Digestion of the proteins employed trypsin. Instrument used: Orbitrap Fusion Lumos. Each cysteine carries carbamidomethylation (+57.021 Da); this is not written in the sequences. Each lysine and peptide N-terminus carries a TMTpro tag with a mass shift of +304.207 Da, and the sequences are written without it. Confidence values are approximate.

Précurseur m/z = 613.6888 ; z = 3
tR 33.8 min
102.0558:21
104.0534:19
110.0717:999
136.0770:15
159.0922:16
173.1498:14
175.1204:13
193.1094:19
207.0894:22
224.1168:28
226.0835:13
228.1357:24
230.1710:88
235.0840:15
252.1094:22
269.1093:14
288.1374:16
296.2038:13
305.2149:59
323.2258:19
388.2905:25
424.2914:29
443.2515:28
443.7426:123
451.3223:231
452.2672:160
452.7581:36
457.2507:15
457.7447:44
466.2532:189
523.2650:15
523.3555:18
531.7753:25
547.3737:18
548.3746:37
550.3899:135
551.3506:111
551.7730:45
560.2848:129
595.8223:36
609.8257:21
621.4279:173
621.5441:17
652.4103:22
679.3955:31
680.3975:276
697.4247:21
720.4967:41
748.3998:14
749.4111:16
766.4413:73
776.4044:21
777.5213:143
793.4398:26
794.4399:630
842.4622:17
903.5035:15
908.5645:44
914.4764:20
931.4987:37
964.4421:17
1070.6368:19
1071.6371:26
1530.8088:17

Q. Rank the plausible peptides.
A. FVENHMGVAVK
Certainty: almost certain, 99%
Lower-ranked matches: nothing close

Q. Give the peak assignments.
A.
- y1 +K, 451.32
- y2 +V, 550.39
- y3 +A, 621.43
- y4 +V, 720.50
- y5 +G, 777.52
- y6 +M, 908.56
- b2 +FV, 551.35
- b3 +E, 680.40
- b4 +N, 794.44
- b5 +H, 931.50
- b5^2+, 466.25
- b6^2+ +M, 531.78
- b7^2+ +G, 560.28
- b5-17, 914.48
- b5-18^2+, 457.25
- b5-17^2+, 457.74
- b6-17^2+, 523.27
- b7-17^2+, 551.77
- a1, 424.29
- a2, 523.36
- a4, 766.44
- a5, 903.50
- internal-NH-28, 224.12
- internal-GVA, 228.14
- internal-NH, 252.11
- internal-HM, 269.11
- internal-MGV, 288.14
- immonium E, 102.06
- immonium M, 104.05
- immonium H, 110.07
- tag ion, 305.21

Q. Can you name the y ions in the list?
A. y1, y2, y3, y4, y5 and y6.